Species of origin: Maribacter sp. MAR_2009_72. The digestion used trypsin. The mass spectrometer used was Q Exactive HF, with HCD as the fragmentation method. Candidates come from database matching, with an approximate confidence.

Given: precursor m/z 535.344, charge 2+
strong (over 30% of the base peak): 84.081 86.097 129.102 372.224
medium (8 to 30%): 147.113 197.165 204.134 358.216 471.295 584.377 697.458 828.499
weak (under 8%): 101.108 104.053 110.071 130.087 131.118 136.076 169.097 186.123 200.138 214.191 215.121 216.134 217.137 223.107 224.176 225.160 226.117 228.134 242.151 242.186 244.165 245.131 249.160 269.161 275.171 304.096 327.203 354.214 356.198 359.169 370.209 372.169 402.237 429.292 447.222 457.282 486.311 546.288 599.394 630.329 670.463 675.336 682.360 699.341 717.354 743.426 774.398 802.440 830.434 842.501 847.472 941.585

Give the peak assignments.
84.081: imm K-NH3; 86.097: imm L/I; 101.108: a1; 104.053: imm M; 129.102: y1-H2O; 130.087: y1-NH3; 147.113: y1; 169.097: int(PA); 186.123: y2-H2O; 204.134: y2; 214.191: a2; 217.137: int(IM-CO); 224.176: b2-H2O; 225.160: b2-NH3; 226.117: int(PAG); 242.186: b2; 245.131: int(IM); 275.171: y3; 354.214: y4-H2O; 356.198: b3-NH3; 358.216: int(IML); 372.224: y4; 457.282: int(MLLV); 471.295: y5; 486.311: b4; 584.377: y6; 599.394: b5; 697.458: y7; 828.499: y8; 941.585: y9

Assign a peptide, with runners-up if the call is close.
KIMLLVPAGK
ID confidence: very strong

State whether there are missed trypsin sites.
1, located after K1.

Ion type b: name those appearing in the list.
b2, b4 and b5.